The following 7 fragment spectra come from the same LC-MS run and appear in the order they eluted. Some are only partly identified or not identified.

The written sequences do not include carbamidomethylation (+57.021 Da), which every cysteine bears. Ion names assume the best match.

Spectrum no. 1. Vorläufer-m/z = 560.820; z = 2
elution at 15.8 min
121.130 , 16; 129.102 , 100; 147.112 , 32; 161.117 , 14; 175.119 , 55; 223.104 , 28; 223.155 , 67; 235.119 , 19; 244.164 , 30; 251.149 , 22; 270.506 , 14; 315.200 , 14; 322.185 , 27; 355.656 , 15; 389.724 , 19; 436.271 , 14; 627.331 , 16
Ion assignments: 147.112 is y1 +K, 244.164 is y2 +P, 315.200 is y3 +A, 251.149 is b2 +HL, 322.185 is b3 +A, 129.102 is y1-H2O, 223.155 is a2
Peptide matches:
1) HLALHPHAPK (0.98)
Order taken from the database: H1-L2, L4-H7

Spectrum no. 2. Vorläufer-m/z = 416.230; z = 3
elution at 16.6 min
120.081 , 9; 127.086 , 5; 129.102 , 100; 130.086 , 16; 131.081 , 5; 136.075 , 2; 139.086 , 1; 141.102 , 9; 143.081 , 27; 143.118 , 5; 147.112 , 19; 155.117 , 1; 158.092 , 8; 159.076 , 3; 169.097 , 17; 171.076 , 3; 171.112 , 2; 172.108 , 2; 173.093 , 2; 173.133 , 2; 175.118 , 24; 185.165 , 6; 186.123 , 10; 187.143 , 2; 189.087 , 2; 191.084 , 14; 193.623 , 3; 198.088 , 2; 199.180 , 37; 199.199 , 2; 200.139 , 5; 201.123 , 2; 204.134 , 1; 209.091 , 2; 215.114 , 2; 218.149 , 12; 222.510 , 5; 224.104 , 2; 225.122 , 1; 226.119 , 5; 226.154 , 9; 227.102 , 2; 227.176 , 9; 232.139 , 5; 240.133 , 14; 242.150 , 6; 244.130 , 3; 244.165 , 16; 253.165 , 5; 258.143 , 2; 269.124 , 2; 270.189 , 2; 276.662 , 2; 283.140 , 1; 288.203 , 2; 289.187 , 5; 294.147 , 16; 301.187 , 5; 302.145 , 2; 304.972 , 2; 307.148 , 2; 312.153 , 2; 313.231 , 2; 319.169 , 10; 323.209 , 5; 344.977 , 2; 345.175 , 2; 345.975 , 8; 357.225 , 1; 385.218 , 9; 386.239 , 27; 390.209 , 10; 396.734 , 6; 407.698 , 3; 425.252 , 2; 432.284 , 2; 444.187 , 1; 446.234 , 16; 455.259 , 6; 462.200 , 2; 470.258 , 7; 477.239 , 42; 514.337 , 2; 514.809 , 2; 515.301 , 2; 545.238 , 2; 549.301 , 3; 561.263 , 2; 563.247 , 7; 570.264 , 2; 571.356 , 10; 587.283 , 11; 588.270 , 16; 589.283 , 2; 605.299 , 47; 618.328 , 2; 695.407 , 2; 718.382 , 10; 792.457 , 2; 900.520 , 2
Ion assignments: 147.112 is y1 +K, 218.149 is y2 +A, 289.187 is y3 +A, 386.239 is y4 +P, 193.623 is y4 2+, 514.337 is y5 +K, 571.356 is y6 +G, 900.520 is y9 +DTL, 514.809 is y10 2+ +K, 462.200 is b4, 563.247 is b5 +T, 129.102 is y1-H2O, 130.086 is y1-NH3, 200.139 is y2-H2O, 201.123 is y2-NH3, 444.187 is b4-H2O, 545.238 is b5-H2O, 191.084 is a2
Peptide matches:
1) SMKDTLGKPAAK (0.99)
Order taken from the database: S1-M2

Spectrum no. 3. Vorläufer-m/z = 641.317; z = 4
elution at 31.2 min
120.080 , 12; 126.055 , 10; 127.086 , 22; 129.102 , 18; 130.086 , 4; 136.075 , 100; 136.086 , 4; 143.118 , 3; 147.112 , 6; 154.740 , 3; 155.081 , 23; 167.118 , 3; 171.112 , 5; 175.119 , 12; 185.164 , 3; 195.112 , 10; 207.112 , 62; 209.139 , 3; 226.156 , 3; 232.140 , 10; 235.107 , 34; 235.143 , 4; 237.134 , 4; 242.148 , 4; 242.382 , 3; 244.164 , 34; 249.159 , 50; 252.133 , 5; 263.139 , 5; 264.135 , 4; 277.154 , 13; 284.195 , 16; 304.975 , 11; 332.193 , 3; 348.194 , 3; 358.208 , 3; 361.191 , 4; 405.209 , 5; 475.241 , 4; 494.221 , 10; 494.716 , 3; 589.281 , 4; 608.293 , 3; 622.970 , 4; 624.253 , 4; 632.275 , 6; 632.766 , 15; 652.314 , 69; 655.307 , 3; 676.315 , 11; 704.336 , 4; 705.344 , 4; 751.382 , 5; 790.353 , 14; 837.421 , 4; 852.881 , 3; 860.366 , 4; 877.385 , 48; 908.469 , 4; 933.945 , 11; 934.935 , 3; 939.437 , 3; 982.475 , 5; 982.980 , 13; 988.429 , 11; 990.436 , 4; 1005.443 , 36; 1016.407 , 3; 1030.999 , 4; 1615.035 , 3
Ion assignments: 175.119 is y1 +R, 232.140 is y2 +G, 652.314 is y6, 751.382 is y7 +V, 704.336 is y13 2+, 933.945 is y17 2+, 622.970 is y17 3+, 982.475 is y18 2+ +P, 1030.999 is y19 2+ +P, 235.107 is b2 +AY, 348.194 is b3 +L, 405.209 is b4 +G, 207.112 is a2, 252.133 is int GPP, 136.075 is Imm-Y
Peptide matches:
1) AYLGPPPPPHQGPPMHHVPGHEGR (0.90)
Order taken from the database: A1-Y2, P8-Q11, G12-H17, P19-E22
Likely also present: YLQSNSNNWR/2 at m/z 641.30, with 277.154 is b2, 475.241 is y3, 589.281 is y4, 676.315 is y5, 790.353 is y6, 877.385 is y7, 1005.443 is y8

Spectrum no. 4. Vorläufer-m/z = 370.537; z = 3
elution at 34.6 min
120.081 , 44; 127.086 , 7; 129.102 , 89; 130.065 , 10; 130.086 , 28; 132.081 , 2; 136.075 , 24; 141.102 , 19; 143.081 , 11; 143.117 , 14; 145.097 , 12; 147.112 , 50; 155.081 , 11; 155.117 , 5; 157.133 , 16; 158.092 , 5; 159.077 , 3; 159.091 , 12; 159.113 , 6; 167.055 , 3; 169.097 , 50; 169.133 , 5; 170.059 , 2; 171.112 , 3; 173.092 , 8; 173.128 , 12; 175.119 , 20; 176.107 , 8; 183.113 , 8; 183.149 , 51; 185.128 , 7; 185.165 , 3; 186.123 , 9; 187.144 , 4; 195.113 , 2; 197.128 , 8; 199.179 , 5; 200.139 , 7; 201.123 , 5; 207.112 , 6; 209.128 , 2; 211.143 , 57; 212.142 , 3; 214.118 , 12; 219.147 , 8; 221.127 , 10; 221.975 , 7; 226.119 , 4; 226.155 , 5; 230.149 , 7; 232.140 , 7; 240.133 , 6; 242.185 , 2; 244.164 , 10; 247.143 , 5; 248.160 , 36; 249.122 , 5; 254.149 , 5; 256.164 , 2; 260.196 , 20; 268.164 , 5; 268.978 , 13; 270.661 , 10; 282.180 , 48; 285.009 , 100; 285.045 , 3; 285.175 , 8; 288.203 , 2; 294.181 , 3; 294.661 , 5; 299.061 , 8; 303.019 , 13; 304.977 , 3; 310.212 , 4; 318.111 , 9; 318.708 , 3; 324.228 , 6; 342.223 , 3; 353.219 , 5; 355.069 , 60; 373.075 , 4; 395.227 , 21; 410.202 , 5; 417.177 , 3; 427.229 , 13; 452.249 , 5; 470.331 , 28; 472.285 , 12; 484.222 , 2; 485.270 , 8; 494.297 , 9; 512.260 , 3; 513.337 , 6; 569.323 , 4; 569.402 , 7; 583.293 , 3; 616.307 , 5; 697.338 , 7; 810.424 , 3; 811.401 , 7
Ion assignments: 147.112 is y1 +K, 248.160 is y2 +T, 395.227 is y3 +F, 494.297 is y4 +V, 811.401 is y7 +DAM, 171.112 is b2 +LG, 485.270 is b5 +KDA, 616.307 is b6 +M, 129.102 is y1-H2O, 130.086 is y1-NH3, 230.149 is y2-H2O, 282.180 is b3-NH3, 141.102 is b3-H2O 2+, 143.117 is a2, 318.111 is int DAM, 417.177 is int DAMV, 120.081 is Imm-F
Peptide matches:
1) LGKDAMVFTK (0.99)
Order taken from the database: L1-G2, D4-A5

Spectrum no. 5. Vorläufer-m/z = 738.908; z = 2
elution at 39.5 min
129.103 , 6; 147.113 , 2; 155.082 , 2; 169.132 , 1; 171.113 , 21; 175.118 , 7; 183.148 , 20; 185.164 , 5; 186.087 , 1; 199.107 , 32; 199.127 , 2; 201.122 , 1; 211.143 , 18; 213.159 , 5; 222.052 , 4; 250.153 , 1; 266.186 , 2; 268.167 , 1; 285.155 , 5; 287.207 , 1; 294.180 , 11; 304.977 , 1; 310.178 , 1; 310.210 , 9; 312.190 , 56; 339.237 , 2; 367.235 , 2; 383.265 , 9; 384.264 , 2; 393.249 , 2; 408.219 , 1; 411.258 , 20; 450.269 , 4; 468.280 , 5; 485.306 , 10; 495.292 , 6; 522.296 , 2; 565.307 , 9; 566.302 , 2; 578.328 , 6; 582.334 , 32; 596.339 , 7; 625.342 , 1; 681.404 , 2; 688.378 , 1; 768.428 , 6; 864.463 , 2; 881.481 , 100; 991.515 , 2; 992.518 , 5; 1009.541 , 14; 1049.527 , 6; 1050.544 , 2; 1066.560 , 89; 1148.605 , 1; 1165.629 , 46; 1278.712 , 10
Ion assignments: 175.118 is y1 +R, 1066.560 is y9, 201.122 is b2 +SI, 411.258 is b4 +LP, 1049.527 is y9-NH3, 393.249 is b4-H2O, 1148.605 is b11-NH3, 383.265 is a4
Peptide matches:
1) SILPQAALEEIHR (0.80)
2) SIPLQAALEEIHR (0.05)
3) other (0.15)
Two adjacent residues could be the other way round.

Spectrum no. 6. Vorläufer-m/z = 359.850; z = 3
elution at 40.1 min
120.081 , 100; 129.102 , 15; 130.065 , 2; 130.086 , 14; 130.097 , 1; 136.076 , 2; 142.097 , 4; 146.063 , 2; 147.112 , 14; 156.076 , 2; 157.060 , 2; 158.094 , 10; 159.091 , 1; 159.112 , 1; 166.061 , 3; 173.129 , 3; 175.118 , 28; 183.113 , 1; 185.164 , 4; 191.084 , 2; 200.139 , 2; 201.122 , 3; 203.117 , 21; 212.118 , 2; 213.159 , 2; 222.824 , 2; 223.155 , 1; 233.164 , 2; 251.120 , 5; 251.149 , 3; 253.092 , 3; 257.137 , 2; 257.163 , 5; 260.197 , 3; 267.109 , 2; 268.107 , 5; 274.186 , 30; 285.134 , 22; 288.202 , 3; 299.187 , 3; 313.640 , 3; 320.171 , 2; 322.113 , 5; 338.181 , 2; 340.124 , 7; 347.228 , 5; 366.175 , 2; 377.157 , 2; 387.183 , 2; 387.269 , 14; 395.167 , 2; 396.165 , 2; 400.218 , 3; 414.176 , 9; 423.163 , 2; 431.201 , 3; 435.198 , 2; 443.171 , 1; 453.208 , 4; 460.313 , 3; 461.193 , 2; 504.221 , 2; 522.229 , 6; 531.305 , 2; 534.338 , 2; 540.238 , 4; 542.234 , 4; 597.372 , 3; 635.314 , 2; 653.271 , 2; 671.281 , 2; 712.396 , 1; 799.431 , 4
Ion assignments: 147.112 is y1 +K, 260.197 is y2 +I, 347.228 is y3 +S, 460.313 is y4 +L, 597.372 is y5 +H, 299.187 is y5 2+, 712.396 is y6 +D, 799.431 is y7 +S, 400.218 is y7 2+, 129.102 is y1-H2O, 130.086 is y1-NH3, 251.120 is a2, 320.171 is int HLS-H2O, 322.113 is int SDH-H2O, 338.181 is int HLS, 340.124 is int SDH, 366.175 is int DHL, 453.208 is int SDHL, 120.081 is Imm-F
Peptide matches:
1) FMSDHLSIK (0.99)
Order taken from the database: F1-M2

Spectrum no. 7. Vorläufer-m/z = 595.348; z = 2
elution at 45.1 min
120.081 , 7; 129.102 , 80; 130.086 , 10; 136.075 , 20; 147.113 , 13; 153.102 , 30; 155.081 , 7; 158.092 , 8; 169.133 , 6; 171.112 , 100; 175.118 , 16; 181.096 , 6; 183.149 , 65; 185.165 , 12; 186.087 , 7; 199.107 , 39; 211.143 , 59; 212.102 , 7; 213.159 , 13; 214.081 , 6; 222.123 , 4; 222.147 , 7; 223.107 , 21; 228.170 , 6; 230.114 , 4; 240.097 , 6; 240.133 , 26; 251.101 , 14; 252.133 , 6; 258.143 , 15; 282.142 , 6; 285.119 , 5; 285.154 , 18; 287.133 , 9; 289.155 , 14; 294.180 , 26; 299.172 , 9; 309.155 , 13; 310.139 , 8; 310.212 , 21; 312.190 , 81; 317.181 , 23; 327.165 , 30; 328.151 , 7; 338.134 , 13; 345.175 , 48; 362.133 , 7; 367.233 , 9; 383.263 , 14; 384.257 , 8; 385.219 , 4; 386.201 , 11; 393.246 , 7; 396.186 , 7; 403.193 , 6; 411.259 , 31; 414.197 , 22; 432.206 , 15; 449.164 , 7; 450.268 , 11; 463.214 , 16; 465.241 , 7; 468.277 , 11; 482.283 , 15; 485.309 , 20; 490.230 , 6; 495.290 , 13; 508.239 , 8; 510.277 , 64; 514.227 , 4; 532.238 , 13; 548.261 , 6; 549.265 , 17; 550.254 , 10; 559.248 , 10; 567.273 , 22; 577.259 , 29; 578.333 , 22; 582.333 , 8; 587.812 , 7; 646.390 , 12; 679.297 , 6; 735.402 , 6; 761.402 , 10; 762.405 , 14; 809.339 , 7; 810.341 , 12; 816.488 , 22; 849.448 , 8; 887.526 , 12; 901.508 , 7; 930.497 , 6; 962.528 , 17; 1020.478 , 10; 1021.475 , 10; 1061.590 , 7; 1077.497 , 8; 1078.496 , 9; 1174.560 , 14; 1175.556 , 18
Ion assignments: 147.113 is y1 +K, 735.402 is y6, 849.448 is y7 +N, 962.528 is y8 +L, 1061.590 is y9 +V, 228.170 is b2 +KV, 930.497 is b8, 129.102 is y1-H2O, 130.086 is y1-NH3, 211.143 is b2-NH3, 120.081 is Imm-F
Peptide matches:
1) KVLNFEQAIK (0.90)
Order taken from the database: F5-A8

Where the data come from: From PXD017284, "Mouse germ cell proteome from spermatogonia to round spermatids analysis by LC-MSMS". Species sampled: Mus musculus. Experimental condition: material: male germ cells; fraction: fraction 4. Protein digestion was performed with trypsin. Acquisition details: instrument Q Exactive HF, fragmentation HCD.